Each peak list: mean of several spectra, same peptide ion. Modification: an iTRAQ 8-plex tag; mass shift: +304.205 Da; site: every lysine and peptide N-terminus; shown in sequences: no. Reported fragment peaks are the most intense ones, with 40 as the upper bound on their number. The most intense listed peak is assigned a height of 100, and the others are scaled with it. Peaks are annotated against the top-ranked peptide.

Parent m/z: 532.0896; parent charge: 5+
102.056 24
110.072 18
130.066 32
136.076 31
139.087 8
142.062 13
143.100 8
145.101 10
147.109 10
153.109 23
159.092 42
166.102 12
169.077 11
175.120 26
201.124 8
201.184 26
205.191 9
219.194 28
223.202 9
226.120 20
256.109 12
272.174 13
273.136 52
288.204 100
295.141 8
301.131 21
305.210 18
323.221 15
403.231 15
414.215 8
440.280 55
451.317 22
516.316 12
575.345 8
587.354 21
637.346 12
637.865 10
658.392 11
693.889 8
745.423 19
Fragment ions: 175.12 (y1) | 288.20 (y2) | 403.23 (y3) | 516.32 (y4) | 587.35 (y5) | 658.39 (y6) | 745.42 (y7) | 102.06 (E immonium) | 136.08 (Y immonium) | 159.09 (W immonium) | 305.21 (intact tag)
Best match: NWIDKEEYPQSAAIDLR
Match confidence: highly likely, 90%
Modified residues: only the fixed ones; Calculated mass: 2655.4118 Da; Share of listed intensity explained: 39%; Cleavages seen: 7 of 16; Order not fixed by the main ion series: N1-Q10

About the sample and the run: The analysed material came from Escherichia coli. Fragmented using HCD.